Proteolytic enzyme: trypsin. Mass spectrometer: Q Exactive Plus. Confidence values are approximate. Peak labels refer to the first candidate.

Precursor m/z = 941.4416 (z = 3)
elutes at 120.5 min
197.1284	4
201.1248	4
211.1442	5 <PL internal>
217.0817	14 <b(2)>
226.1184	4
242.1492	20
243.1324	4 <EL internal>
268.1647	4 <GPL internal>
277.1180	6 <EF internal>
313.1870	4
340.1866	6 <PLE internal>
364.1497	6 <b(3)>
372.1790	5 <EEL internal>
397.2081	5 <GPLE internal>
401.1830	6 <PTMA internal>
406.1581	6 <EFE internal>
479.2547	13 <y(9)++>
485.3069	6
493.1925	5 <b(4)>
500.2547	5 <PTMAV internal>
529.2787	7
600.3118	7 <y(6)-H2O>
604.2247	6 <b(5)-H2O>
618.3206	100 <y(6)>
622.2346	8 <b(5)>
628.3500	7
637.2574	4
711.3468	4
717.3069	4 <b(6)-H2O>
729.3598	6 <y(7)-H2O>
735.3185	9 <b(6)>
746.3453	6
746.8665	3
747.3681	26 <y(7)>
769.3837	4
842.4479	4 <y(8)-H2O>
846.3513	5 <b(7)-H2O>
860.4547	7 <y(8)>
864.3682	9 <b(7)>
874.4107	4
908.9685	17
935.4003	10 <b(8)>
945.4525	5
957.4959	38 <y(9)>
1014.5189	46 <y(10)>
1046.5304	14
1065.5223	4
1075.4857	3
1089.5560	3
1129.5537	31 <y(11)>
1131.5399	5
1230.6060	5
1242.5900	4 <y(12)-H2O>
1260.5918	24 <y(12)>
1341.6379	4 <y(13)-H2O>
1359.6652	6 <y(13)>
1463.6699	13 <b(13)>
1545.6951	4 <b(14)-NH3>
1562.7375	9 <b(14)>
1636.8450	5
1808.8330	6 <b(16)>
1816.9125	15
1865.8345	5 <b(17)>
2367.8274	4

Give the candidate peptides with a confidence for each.
SEFEELEAKPTMAVMDGPLEPSSTAR
Probability correct: 0.99
Close rivals: none